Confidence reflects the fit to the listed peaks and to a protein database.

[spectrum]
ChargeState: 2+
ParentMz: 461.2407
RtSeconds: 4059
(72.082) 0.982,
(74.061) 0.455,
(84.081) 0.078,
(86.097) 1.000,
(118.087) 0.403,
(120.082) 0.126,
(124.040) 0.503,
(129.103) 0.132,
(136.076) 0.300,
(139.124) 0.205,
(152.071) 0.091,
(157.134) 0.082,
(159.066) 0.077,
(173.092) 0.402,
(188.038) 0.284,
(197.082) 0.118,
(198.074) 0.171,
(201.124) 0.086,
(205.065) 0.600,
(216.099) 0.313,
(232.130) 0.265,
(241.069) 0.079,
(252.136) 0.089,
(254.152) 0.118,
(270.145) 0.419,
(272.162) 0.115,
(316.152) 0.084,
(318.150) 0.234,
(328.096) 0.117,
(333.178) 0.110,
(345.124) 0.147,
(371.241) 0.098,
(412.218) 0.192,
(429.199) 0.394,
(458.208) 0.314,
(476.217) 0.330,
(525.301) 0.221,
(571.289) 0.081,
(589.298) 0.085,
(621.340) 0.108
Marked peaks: 118.09 [y1 +V] | 232.13 [y2 +N] | 333.18 [y3 +T] | 205.07 [b2 +GM(+15.99)] | 318.15 [b3 +L] | 476.22 [b5 +SA] | 589.30 [b6 +I] | 316.15 [y3-NH3] | 254.15 [b3-CH4SO] | 412.22 [b5-CH4SO] | 458.21 [b5-H2O] | 525.30 [b6-CH4SO] | 571.29 [b6-H2O] | 201.12 [int. LS] | 216.10 [int. TN] | 272.16 [int. LSA] | 72.08 [imm. V] | 74.06 [imm. T] | 86.10 [imm. L/I]
Candidate peptides:
1. GM(+15.99)LSAITNV, probability 0.99
Modified residues: oxidation on M2
Formula: C38H68N10O14S
Intensity explained: 60%
Cleavages seen: 6 of 8
Species: Homo sapiens

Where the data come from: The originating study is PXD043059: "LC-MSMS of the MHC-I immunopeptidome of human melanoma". Sample: Homo sapiens. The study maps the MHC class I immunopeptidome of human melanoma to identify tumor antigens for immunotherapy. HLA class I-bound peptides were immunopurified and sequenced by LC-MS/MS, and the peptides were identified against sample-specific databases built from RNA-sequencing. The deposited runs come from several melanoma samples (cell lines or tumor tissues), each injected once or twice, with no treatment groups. Recorded for this sample: extract: MHC class I immunoprecipitated peptides. The samples were not digested with a protease. Spectra from orbitrap.